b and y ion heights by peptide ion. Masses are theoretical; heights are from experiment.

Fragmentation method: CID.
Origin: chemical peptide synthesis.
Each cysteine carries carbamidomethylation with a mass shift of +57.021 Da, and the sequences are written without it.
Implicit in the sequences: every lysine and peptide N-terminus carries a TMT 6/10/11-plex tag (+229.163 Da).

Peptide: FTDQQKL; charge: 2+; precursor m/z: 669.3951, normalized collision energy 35
377.239:11 <b1>
478.286:5 <b2>
489.360:12 <y2>
593.313:100 <b3>
603.848:40 <b6²⁺>
617.418:7 <y3>
721.372:6 <b4>
745.477:76 <y4>
849.430:8 <b5>
860.504:10 <y5>
961.552:23 <y6>

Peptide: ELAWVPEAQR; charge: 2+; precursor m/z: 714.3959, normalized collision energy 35
359.213:40 <b1>
374.215:38 <y3>
443.233:2 <y7²⁺>
472.297:38 <b2>
543.334:58 <b3>
600.310:66 <y5>
699.378:32 <y6>
729.413:55 <b4>
828.482:100 <b5>
885.458:45 <y7>
925.534:1 <b6>
956.495:47 <y8>
1054.577:28 <b7>
1069.579:42 <y9>
1125.614:5 <b8>
1253.673:8 <b9>

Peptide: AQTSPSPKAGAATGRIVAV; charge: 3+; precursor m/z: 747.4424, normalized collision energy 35
301.207:15 <b1>
401.276:3 <y4>
429.266:19 <b2>
530.314:17 <b3>
557.377:2 <y5>
614.398:82 <y6>
617.346:37 <b4>
628.374:36 <b8²⁺>
663.893:39 <b9²⁺>
671.922:3 <y12²⁺>
692.403:15 <b10²⁺>
714.398:96 <b5>
715.446:100 <y7>
720.448:93 <y13²⁺>
727.922:21 <b11²⁺>
763.964:29 <y14²⁺>
786.483:12 <y8>
801.430:31 <b6>
812.491:74 <y15²⁺>
813.964:18 <b13²⁺>
842.475:12 <b14²⁺>
856.007:39 <y16²⁺>
857.520:17 <y9>
898.483:12 <b7>
906.531:40 <y17²⁺>
914.542:34 <y10>
920.526:2 <b15²⁺>
970.560:20 <y18²⁺>
977.068:2 <b16²⁺>
985.579:33 <y11>
1026.602:9 <b17²⁺>
1062.120:1 <b18²⁺>
1342.837:1 <y12>
1439.890:5 <y13>
1526.922:1 <y14>
1623.974:3 <y15>

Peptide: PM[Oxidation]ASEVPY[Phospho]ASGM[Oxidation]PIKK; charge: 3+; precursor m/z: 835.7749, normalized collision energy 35
367.270:14 <y2²⁺>
376.276:26 <y1>
472.339:100 <y4²⁺>
474.258:7 <b2>
545.295:12 <b3>
545.857:10 <y5²⁺>
574.367:17 <y6²⁺>
617.883:14 <y7²⁺>
632.328:5 <b4>
653.402:10 <y8²⁺>
733.534:21 <y2>
761.370:55 <b5>
774.917:21 <y9²⁺>
823.443:26 <y10²⁺>
846.618:2 <y3>
860.439:93 <b6>
872.977:31 <y11²⁺>
937.499:2 <y12²⁺>
943.670:57 <y4>
981.015:10 <y13²⁺>
1016.533:5 <y14²⁺>
1065.524:19 <b15²⁺>
1090.051:7 <y15²⁺>
1090.706:7 <y5>
1147.727:5 <y6>
1200.521:5 <b8>
1234.759:2 <y7>
1271.558:5 <b9>
1415.612:5 <b11>
1562.647:10 <b12>

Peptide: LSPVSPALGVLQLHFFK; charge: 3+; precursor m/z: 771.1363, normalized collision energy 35
262.176:1 <y2²⁺>
343.254:24 <b1>
376.276:98 <y1>
404.239:31 <y4²⁺>
430.286:30 <b2>
460.781:18 <y5²⁺>
523.344:73 <y2>
524.811:20 <y6²⁺>
527.339:40 <b3>
581.353:23 <y7²⁺>
626.407:32 <b4>
630.887:23 <y8²⁺>
659.398:27 <y9²⁺>
670.413:95 <y3>
713.440:45 <b5>
715.940:33 <y10²⁺>
751.458:20 <y11²⁺>
799.985:23 <y12²⁺>
807.471:100 <y4>
810.492:6 <b6>
821.498:30 <b14²⁺>
843.501:12 <y13²⁺>
881.529:32 <b7>
893.035:13 <y14²⁺>
895.032:44 <b15²⁺>
920.556:43 <y5>
941.561:36 <y15²⁺>
968.567:29 <b16²⁺>
985.077:18 <y16²⁺>
994.613:15 <b8>
1048.614:20 <y6>
1051.635:44 <b9>
1150.703:30 <b10>
1161.698:13 <y7>
1260.767:2 <y8>
1263.787:12 <b11>
1317.788:5 <y9>
1391.846:6 <b12>
1504.930:18 <b13>

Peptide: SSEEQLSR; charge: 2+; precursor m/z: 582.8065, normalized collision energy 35
175.119:14 <y1>
262.151:7 <y2>
317.202:18 <b1>
375.235:10 <y3>
381.193:2 <y6²⁺>
404.234:13 <b2>
503.294:92 <y4>
533.277:78 <b3>
632.336:61 <y5>
662.319:100 <b4>
761.379:10 <y6>
790.378:95 <b5>
848.411:33 <y7>
903.462:64 <b6>
990.494:52 <b7>

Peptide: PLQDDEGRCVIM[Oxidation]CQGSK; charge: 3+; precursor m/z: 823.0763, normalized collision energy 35
520.329:17 <y3>
683.393:67 <b4>
742.373:17 <y10²⁺>
756.888:33 <b11²⁺>
770.883:83 <y11²⁺>
798.419:100 <b5>
808.418:17 <y5>
835.405:83 <y12²⁺>
892.918:50 <y13²⁺>
927.462:33 <b6>

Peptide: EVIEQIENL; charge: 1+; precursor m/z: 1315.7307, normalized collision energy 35
458.281:17 <b2>
571.365:26 <b3>
700.408:46 <b4>
828.466:100 <b5>
941.551:89 <b6>
1070.593:95 <b7>
1184.636:73 <b8>